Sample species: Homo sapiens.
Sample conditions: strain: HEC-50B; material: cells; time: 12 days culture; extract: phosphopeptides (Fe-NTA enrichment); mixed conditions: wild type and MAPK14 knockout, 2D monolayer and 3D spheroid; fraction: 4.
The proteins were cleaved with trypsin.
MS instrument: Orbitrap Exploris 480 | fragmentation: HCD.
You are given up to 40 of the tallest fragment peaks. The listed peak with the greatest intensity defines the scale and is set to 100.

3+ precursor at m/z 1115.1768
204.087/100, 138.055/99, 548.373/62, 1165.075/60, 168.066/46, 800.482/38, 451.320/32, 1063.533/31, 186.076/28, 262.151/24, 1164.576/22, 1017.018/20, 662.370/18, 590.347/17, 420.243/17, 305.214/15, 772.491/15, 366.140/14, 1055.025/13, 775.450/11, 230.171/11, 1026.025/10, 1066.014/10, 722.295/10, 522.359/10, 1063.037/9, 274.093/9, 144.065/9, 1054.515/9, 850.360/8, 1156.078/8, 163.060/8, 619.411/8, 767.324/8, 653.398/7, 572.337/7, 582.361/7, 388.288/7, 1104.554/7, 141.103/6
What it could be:
  [+304.2071]-DLEITNATLQSEEDSR carrying about 1216 Da of N-glycan of unsettled composition, taking the precursor as the M+2 isotope peak	0.90
Assignments: [(262.151, "y2"), (722.295, "y6"), (850.360, "y7"), (420.243, "b1"), (662.370, "b3"), (775.450, "b4"), (138.055, "HexNAc fragment oxonium"), (144.065, "HexNAc fragment oxonium"), (168.066, "HexNAc-2H2O oxonium"), (186.076, "HexNAc-H2O oxonium"), (204.087, "HexNAc oxonium"), (366.140, "HexHexNAc oxonium"), (1063.037, "Y0^2"), (1164.576, "Y1^2"), (305.214, "cleaved tag"), (1165.075, "Y1^2 isotope")]